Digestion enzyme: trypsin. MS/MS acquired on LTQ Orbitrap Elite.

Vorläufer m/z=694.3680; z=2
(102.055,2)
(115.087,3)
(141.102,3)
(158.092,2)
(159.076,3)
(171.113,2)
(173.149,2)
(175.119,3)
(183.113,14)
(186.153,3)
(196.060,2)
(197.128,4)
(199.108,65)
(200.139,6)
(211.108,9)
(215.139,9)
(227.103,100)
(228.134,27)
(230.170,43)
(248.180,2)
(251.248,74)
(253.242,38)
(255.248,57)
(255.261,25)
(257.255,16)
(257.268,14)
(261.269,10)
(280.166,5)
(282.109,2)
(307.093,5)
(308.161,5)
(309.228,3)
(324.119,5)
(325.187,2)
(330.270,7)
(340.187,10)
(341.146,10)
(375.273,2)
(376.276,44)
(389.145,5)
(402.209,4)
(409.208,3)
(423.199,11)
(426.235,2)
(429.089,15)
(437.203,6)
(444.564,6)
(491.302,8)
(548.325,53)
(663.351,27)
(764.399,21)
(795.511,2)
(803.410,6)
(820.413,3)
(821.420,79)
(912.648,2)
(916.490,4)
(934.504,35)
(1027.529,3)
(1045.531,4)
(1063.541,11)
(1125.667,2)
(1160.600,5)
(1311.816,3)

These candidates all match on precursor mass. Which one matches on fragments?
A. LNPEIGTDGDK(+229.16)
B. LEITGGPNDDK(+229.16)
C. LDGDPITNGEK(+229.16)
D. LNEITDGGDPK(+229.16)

LNPEIGTDGDK(+229.16), labeled A.

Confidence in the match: 99%
What each peak is: [(102.055, "imm. E"), (200.139, "a2+"), (211.108, "b2-NH3+"), (228.134, "b2+"), (230.170, "cleaved tag"), (308.161, "b3-NH3+"), (325.187, "b3+"), (340.187, "int(PEI)"), (341.146, "int(NPE)"), (376.276, "y1+"), (402.209, "y6-H2O++"), (437.203, "b4-NH3+"), (491.302, "y2+"), (548.325, "y3+"), (663.351, "y4+"), (764.399, "y5+"), (803.410, "y6-H2O+"), (821.420, "y6+"), (916.490, "y7-H2O+"), (934.504, "y7+"), (1045.531, "y8-H2O+"), (1063.541, "y8+"), (1160.600, "y9+")]